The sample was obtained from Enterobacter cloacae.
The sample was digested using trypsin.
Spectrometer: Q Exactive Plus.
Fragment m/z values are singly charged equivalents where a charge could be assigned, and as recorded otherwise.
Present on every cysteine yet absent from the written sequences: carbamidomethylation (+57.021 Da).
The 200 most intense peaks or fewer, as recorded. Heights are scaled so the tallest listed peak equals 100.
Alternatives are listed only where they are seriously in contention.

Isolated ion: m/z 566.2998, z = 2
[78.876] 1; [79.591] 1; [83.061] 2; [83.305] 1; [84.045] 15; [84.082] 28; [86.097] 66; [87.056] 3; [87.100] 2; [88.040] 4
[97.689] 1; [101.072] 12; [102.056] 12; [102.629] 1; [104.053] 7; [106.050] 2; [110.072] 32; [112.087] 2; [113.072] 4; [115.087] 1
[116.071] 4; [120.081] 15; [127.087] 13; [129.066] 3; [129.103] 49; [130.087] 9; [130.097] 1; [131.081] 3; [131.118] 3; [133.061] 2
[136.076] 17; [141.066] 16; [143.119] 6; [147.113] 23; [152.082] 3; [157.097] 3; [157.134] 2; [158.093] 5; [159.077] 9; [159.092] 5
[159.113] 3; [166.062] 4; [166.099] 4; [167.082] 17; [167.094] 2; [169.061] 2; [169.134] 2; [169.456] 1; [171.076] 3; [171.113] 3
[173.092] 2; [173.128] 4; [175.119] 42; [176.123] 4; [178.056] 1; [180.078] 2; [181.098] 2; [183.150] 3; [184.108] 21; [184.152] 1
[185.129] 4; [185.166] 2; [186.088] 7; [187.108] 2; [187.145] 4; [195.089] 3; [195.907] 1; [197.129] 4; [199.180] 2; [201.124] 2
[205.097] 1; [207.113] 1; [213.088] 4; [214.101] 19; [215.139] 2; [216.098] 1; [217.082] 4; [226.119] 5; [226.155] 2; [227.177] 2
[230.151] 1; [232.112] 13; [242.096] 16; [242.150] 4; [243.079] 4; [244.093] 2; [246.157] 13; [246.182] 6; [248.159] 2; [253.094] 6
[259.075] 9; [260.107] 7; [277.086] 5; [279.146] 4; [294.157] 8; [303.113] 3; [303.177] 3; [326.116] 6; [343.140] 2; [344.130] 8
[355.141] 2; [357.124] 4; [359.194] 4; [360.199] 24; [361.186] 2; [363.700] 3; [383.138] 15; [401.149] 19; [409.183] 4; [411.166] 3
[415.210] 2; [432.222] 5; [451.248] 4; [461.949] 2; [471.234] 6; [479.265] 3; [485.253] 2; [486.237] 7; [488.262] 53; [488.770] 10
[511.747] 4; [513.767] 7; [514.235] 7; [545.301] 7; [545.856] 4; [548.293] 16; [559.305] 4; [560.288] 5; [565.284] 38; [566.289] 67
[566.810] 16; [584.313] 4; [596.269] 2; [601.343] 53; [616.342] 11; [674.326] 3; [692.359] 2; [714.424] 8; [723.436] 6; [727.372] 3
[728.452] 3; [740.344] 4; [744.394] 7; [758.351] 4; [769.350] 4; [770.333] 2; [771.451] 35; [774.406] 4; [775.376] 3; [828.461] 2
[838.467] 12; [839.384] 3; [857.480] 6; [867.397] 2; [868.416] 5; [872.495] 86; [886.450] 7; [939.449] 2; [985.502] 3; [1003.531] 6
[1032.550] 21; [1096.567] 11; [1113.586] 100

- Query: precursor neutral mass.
  M = (m/z − 1.00728) × 2 = 1130.585 Da.

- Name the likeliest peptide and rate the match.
  QMTGLLQGQR
Conf.: 0.99

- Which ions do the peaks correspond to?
  872.495 y8; 86.097 imm. L/I; 601.343 y5; 488.262 y4; 175.119 y1; 771.451 y7; 360.199 y3; 401.149 b4-NH3; 242.096 b2-H2O; 84.045 imm. Q-NH3; 232.112 a2; 101.072 a1; 714.424 y6; 344.130 b3-NH3; 104.053 imm. M; 260.107 b2; 514.235 b5-NH3; 471.234 y4-NH3; 1003.531 y9; 158.093 y1-NH3; 584.313 y5-NH3; 176.123 y1 13C; 243.079 b2-NH3; 303.177 y2; 112.087 imm. R-NH3; 343.140 b3-H2O; 87.100 imm. L/I 13C

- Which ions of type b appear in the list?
  b2.

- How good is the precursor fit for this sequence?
  Calculation gives m/z 566.3006, hence an error of -1.4 ppm.